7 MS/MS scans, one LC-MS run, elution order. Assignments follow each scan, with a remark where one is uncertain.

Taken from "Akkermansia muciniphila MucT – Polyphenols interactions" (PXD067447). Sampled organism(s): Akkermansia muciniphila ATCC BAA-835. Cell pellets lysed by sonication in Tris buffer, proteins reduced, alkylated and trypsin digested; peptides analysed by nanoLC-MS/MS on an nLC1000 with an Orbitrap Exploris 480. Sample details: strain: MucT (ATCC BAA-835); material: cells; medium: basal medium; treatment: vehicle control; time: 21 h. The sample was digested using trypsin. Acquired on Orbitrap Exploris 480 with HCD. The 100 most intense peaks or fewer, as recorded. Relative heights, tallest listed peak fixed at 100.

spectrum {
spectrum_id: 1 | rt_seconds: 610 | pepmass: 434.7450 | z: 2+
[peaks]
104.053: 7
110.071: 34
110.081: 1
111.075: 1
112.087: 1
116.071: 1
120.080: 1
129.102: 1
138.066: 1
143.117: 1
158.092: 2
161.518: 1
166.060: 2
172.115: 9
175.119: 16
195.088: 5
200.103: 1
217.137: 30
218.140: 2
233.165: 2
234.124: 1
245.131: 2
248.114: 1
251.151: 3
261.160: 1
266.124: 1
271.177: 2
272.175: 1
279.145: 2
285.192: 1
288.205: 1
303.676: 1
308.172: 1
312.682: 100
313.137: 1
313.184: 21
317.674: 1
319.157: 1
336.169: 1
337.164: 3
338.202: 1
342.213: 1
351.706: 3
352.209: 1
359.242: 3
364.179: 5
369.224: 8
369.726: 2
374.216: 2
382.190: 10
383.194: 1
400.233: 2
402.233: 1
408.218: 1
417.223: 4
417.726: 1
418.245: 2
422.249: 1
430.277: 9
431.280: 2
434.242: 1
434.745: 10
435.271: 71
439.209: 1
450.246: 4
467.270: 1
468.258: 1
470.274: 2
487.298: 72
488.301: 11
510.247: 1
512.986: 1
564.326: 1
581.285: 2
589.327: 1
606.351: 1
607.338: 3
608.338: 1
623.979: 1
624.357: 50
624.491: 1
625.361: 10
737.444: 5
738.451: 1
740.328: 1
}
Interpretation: MIHGAAIR (firm, 99%)
Matched intensity: 76%
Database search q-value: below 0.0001
Residues whose order the peaks leave open: none
Interpreted peaks: 104.053 imm M, 110.071 imm H, 111.075 imm H 13C, 112.087 imm R-NH3, 158.092 y1-NH3, 175.119 y1, 195.088 internal HG, 200.103 internal GAA, 217.137 a2, 218.140 a2 13C, 245.131 b2, 251.151 internal IH, 266.124 internal HGA, 271.177 y2-NH3, 288.205 y2, 308.172 internal IHG, 312.682 y6 2+, 313.184 y6 2+ 13C, 337.164 internal HGAA, 342.213 y3-NH3, 359.242 y3, 364.179 b3-H2O, 369.224 y7 2+, 369.726 y7 2+ 13C, 382.190 b3, 383.194 b3 13C, 430.277 y4, 431.280 y4 13C, 434.745 precursor 2+, 439.209 b4, 470.274 y5-NH3, 487.298 y5, 488.301 y5 13C, 510.247 b5, 581.285 b6, 624.357 y6, 625.361 y6 13C, 737.444 y7, 738.451 y7 13C

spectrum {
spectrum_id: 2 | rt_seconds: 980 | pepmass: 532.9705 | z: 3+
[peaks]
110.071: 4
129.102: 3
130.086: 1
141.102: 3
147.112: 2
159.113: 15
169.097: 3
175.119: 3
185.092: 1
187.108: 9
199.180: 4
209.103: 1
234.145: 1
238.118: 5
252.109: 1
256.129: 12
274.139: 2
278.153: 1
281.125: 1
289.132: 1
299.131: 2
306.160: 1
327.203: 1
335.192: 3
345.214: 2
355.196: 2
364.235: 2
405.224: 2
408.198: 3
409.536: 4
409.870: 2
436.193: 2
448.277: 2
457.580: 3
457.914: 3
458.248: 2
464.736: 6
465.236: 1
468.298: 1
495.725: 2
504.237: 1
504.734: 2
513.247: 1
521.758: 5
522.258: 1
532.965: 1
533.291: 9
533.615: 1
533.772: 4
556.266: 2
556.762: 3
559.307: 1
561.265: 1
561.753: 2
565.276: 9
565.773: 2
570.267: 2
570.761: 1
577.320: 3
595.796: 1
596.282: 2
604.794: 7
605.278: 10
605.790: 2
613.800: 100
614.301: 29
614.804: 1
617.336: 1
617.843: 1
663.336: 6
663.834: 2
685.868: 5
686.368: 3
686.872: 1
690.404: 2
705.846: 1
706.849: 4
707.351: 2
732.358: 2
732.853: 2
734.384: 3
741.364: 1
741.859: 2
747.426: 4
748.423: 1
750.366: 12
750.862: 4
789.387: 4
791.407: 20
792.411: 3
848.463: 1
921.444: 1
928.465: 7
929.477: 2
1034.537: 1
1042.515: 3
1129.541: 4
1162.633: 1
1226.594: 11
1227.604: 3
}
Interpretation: ILHAKDATGLEITSK (good, 90%)
Matched intensity: 12%
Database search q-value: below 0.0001
Residues whose order the peaks leave open: D6-T8
Interpreted peaks: 110.071 imm H, 129.102 y1-H2O, 130.086 y1-NH3, 147.112 y1, 199.180 a2, 234.145 y2, 335.192 y3, 364.235 b3, 448.277 y4, 457.580 y13 3+, 457.914 y13 3+ 13C, 458.248 y13 3+ 13C2, 559.307 y5-H2O, 577.320 y5, 617.336 y12 2+, 617.843 y12 2+ 13C, 685.868 y13 2+, 686.368 y13 2+ 13C, 686.872 y13 2+ 13C2, 690.404 y6, 747.426 y7, 748.423 y7 13C, 1034.537 y10, 1162.633 y11
Looks chimeric with: VSSVPSNHGESIVMR (3+, m/z 533.60): 175.119 y1, 187.108 b2, 274.139 b3, 306.160 y2, 734.384 y6, 791.407 y7, 928.465 y8, 1042.515 y9, 1129.541 y10, 1226.594 y11

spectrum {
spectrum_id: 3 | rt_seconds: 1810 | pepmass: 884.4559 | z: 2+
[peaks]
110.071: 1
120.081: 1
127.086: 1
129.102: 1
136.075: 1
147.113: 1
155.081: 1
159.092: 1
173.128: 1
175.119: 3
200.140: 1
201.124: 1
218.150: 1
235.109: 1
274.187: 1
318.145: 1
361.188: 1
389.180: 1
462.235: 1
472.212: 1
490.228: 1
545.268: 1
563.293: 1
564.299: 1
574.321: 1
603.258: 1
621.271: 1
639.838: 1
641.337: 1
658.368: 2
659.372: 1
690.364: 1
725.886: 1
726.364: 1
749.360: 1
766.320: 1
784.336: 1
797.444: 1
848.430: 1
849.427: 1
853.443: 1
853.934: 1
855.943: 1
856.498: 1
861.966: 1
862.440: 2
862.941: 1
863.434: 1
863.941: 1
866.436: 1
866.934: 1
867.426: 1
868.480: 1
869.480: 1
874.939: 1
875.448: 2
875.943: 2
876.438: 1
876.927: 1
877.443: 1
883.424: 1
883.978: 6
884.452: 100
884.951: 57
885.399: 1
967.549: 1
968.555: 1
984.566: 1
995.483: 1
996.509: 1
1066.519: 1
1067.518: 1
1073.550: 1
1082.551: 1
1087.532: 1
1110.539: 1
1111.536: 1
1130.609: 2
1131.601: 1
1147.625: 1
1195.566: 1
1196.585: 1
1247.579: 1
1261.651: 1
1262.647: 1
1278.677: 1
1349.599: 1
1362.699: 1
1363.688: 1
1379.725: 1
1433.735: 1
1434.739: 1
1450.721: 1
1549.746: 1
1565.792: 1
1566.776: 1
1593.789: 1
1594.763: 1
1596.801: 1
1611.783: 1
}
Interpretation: GPYATMYVARPWTVR (firm, 99%)
Matched intensity: 88%
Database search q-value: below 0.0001
Residues whose order the peaks leave open: V8-R10, P11-T13
Interpreted peaks: 127.086 a2, 136.075 imm Y, 155.081 b2, 159.092 imm W, 173.128 internal TV-CO, 175.119 y1, 201.124 internal TV, 274.187 y2, 318.145 b3, 361.188 a4, 389.180 b4, 462.235 a5, 472.212 b5-H2O, 490.228 b5, 574.321 y9 2+, 603.258 b6-H2O, 621.271 b6, 639.838 y10 2+, 641.337 y5-NH3, 658.368 y5, 659.372 y5 13C, 690.364 y11 2+, 725.886 y12 2+, 766.320 b7-H2O, 784.336 b7, 797.444 y6-NH3, 855.943 y14 2+, 868.480 y7-NH3, 869.480 y7-NH3 13C, 875.448 precursor-H2O 2+, 875.943 precursor-H2O 2+ 13C, 876.438 precursor-H2O 2+ 13C2, 884.452 precursor 2+, 884.951 precursor 2+ 13C, 967.549 y8-NH3, 968.555 y8-NH3 13C, 984.566 y8, 1082.551 a10, 1110.539 b10, 1111.536 b10 13C, 1130.609 y9-NH3, 1147.625 y9, 1261.651 y10-NH3, 1262.647 y10-NH3 13C, 1278.677 y10, 1362.699 y11-NH3, 1379.725 y11, 1433.735 y12-NH3, 1434.739 y12-NH3 13C, 1565.792 a14, 1593.789 b14, 1596.801 y13-NH3
Looks chimeric with: YASSYEAFVADPQYR (2+, m/z 883.90): 235.109 b2, 563.293 y4, 749.360 y6, 848.430 y7, 1195.566 y10

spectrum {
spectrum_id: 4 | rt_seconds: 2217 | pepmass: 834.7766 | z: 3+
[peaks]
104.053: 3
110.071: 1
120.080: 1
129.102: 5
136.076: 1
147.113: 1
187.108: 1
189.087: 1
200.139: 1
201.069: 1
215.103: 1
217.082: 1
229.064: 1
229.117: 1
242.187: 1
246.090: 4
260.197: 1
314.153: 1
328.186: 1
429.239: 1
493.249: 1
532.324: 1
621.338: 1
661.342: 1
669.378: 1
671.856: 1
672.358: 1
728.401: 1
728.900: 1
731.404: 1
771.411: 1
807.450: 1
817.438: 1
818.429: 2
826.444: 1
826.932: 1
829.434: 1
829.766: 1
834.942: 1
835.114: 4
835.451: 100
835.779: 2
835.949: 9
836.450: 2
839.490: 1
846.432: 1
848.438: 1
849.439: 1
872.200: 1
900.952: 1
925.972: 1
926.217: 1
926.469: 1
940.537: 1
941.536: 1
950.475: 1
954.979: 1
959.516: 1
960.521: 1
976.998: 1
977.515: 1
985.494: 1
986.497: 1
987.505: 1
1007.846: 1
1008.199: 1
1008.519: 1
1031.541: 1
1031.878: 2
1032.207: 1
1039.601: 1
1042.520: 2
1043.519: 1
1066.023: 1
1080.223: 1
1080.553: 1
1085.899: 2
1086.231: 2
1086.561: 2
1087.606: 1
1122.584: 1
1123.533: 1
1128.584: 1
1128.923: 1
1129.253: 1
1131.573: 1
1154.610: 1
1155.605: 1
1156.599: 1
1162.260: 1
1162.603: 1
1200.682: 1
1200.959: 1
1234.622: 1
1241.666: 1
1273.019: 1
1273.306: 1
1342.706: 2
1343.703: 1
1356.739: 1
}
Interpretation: KLADTFQTELTVLGHSDDTGILK (good, 90%)
Matched intensity: 8%
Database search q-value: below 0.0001
Residues whose order the peaks leave open: K1-L2, A3-V12, S16-I21
Interpreted peaks: 110.071 imm H, 120.080 imm F, 129.102 y1-H2O, 147.113 y1, 242.187 b2, 260.197 y2, 493.249 y9 2+, 848.438 y8, 849.439 y8 13C, 985.494 y9, 986.497 y9 13C, 987.505 y9 13C2, 1042.520 y10, 1043.519 y10 13C, 1155.605 y11, 1156.599 y11 13C
Looks chimeric with: MNIDTDTQYAFTRPIVSHMCEHINGVLKIDGEVGNKK (5+, m/z 835.62): 246.090 b2, 731.404 y7, 846.432 y8, 959.516 y9, 1087.606 y10

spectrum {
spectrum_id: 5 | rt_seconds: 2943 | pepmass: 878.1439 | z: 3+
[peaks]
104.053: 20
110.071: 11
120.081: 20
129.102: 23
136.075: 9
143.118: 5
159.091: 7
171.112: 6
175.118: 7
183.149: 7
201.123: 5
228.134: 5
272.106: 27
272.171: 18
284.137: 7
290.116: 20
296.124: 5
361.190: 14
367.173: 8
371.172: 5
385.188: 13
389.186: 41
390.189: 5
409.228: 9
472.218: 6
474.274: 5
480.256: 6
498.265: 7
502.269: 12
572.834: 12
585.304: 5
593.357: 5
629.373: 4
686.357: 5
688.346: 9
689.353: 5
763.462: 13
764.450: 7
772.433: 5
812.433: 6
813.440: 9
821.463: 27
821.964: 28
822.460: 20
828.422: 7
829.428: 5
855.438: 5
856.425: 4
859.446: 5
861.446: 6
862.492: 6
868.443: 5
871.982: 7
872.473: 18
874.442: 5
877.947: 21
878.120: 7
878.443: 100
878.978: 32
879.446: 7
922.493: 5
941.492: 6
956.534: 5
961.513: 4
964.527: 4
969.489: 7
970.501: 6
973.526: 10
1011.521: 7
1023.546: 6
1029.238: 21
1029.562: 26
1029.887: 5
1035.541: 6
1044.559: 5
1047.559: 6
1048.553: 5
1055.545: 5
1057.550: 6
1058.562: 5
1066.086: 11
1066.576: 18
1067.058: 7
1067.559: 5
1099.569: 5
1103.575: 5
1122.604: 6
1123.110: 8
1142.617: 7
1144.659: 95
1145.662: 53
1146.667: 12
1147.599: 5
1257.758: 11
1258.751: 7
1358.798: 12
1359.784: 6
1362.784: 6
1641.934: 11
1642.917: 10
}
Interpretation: ASMVIWTTTPWTLPANVGLALHPR (tentative, 50%); else ASMVIWTTTPWTLPANVGIALHPR (tentative, 50%)
Interpreted peaks for the leading candidate: 104.053 imm M, 110.071 imm H, 143.118 internal GL-CO, 159.091 imm W, 171.112 internal GL, 175.118 y1, 272.106 b3-H2O, 272.171 y2, 284.137 internal PW, 290.116 b3, 361.190 a4, 367.173 internal TPW-H2O, 371.172 b4-H2O, 385.188 internal TPW, 389.186 b4, 390.189 b4 13C, 409.228 y3, 474.274 a5, 502.269 b5, 572.834 y11 2+, 593.357 y5, 629.373 y12 2+, 688.346 b6, 689.353 b6 13C, 763.462 y7, 821.463 y15 2+, 821.964 y15 2+ 13C, 822.460 y15 2+ 13C2, 871.982 y16 2+, 872.473 precursor-NH3 3+, 922.493 y17 2+, 964.527 y18-NH3 2+, 1057.550 y19-NH3 2+, 1066.086 y19 2+, 1122.604 y20 2+, 1123.110 y20 2+ 13C, 1144.659 y11, 1145.662 y11 13C, 1146.667 y11 13C2, 1257.758 y12, 1258.751 y12 13C, 1358.798 y13, 1641.934 y15

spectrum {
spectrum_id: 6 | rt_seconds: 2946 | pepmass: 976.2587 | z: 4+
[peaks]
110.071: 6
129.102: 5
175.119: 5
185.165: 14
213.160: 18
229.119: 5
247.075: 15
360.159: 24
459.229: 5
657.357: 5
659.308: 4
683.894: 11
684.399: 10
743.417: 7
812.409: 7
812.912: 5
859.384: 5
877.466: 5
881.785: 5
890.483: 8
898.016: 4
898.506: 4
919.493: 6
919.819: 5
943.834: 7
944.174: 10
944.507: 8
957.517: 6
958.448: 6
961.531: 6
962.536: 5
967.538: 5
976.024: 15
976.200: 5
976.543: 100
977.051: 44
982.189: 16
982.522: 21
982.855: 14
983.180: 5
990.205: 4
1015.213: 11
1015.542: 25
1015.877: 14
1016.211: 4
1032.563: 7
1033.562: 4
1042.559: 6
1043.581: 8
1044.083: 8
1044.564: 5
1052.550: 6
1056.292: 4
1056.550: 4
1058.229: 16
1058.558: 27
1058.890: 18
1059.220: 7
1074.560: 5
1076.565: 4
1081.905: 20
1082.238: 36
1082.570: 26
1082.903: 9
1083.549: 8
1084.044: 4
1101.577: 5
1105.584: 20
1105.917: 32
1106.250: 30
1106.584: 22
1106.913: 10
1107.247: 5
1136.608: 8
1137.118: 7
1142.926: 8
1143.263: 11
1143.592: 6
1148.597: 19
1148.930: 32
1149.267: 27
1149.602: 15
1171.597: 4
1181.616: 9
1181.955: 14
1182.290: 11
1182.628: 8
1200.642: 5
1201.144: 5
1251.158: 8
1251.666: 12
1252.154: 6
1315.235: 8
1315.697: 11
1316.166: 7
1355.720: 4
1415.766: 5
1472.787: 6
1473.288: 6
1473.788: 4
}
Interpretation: MDIVEAAEVDSIQTQADYKNWKPALAAIEQELRR (good, 90%)
Matched intensity: 64%
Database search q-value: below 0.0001
Residues whose order the peaks leave open: M1-D2, S11-Q13, A16-D17, Y18-K19, N20-K22, P23-R33
Interpreted peaks: 175.119 y1, 185.165 internal IV-CO, 213.160 internal IV, 229.119 internal DI, 247.075 b2, 360.159 b3, 459.229 b4, 659.308 b6, 683.894 y12 2+, 684.399 y12 2+ 13C, 859.384 b8, 898.016 y15 2+, 943.834 y24 3+, 944.174 y24 3+ 13C, 944.507 y24 3+ 13C2, 958.448 b9, 982.189 y25 3+, 982.522 y25 3+ 13C, 982.855 y25 3+ 13C2, 1015.213 y26 3+, 1015.542 y26 3+ 13C, 1015.877 y26 3+ 13C2, 1016.211 y26 3+ 13C3, 1043.581 y17 2+, 1044.083 y17 2+ 13C, 1058.229 y27 3+, 1058.558 y27 3+ 13C, 1058.890 y27 3+ 13C2, 1059.220 y27 3+ 13C3, 1081.905 y28 3+, 1082.238 y28 3+ 13C, 1082.570 y28 3+ 13C2, 1082.903 y28 3+ 13C3, 1105.584 y29 3+, 1105.917 y29 3+ 13C, 1106.250 y29 3+ 13C2, 1106.584 y29 3+ 13C3, 1136.608 y19 2+, 1137.118 y19 2+ 13C, 1148.597 y30 3+, 1148.930 y30 3+ 13C, 1149.267 y30 3+ 13C2, 1149.602 y30 3+ 13C3, 1181.616 y31 3+, 1181.955 y31 3+ 13C, 1182.290 y31 3+ 13C2, 1182.628 y31 3+ 13C3, 1200.642 y20 2+, 1201.144 y20 2+ 13C, 1251.158 y21 2+, 1251.666 y21 2+ 13C, 1472.787 y25 2+, 1473.288 y25 2+ 13C, 1473.788 y25 2+ 13C2

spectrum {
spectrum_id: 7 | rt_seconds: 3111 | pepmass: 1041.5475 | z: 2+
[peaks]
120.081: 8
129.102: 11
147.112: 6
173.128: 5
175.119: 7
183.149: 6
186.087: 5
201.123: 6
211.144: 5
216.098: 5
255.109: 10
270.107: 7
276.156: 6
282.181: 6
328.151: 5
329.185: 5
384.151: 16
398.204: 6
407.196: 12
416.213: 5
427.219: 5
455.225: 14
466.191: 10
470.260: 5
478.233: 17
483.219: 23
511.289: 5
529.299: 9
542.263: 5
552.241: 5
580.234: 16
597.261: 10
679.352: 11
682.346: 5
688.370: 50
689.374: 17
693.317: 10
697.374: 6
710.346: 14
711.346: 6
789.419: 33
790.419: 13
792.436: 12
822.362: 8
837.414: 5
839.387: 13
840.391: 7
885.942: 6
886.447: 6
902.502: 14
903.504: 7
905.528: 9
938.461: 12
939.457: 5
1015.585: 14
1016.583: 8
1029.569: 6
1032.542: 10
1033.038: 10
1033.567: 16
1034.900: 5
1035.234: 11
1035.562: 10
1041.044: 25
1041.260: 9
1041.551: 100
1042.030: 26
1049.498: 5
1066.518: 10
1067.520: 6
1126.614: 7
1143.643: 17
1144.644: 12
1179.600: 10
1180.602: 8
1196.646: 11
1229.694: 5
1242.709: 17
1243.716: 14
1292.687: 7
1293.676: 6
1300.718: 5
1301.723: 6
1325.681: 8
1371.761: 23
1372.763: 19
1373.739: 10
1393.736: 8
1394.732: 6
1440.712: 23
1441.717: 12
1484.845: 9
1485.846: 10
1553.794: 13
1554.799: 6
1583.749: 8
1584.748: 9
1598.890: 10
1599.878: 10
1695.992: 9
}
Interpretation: SLSQLIDEYQIINNLYR (firm, 99%)
Matched intensity: 28%
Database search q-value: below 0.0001
Residues whose order the peaks leave open: S1-L2, S3-Q4, N13-Y16
Interpreted peaks: 173.128 a2, 175.119 y1, 201.123 b2, 329.185 internal LSQ, 398.204 b4-H2O, 416.213 b4, 470.260 internal QLID, 511.289 b5-H2O, 529.299 b5, 679.352 y5, 792.436 y6, 905.528 y7, 1032.542 precursor-H2O 2+, 1033.038 precursor-H2O 2+ 13C, 1033.567 y8, 1041.551 precursor 2+, 1179.600 y9-NH3, 1180.602 y9-NH3 13C, 1196.646 y9, 1325.681 y10, 1440.712 y11, 1441.717 y11 13C, 1553.794 y12, 1554.799 y12 13C